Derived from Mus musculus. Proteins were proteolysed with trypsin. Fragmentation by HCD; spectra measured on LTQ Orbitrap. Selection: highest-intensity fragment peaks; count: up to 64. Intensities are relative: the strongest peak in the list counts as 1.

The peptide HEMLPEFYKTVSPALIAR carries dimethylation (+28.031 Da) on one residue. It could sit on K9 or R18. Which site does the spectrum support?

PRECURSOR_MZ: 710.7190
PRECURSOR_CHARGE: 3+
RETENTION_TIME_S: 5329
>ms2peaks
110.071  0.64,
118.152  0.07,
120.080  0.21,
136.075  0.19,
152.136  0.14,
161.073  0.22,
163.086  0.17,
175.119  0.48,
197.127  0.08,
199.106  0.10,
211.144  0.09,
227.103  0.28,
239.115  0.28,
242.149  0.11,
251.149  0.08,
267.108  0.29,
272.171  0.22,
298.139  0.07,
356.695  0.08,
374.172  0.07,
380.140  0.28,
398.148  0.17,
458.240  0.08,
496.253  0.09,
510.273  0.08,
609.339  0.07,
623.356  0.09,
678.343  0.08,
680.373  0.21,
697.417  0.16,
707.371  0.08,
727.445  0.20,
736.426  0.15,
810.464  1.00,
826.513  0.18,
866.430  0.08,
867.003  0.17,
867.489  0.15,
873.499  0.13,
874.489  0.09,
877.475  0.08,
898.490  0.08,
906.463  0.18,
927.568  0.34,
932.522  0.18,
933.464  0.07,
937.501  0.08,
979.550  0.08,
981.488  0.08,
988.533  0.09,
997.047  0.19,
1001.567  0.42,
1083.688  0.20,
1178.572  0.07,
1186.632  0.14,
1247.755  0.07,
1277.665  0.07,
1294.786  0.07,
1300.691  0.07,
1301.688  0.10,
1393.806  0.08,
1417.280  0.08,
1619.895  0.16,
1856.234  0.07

The position is K9, as in HEMLPEFYK[+28.0313]TVSPALIAR. A modification at K9 accounts for y(1) at 175.119, y(7) at 727.445 and y(9) at 927.568, whereas one at R18 does not.

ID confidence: high
Identified fragments: [(810.464, "y(14)^2"), (110.071, "imm. H"), (175.119, "y(1)"), (927.568, "y(9)"), (267.108, "b(2)"), (380.140, "b(3)-H2O"), (239.115, "a(2)"), (227.103, "internal-PE"), (120.080, "imm. F"), (1083.688, "y(10)"), (727.445, "y(7)"), (997.047, "y(17)^2"), (136.075, "imm. Y"), (932.522, "y(16)^2"), (826.513, "y(8)"), (867.003, "y(15)^2"), (398.148, "b(3)"), (1619.895, "y(14)"), (697.417, "y(12)^2"), (199.106, "internal-PE-CO"), (211.144, "internal-LP"), (988.533, "y(17)-NH3^2"), (1393.806, "y(12)"), (374.172, "internal-EML")]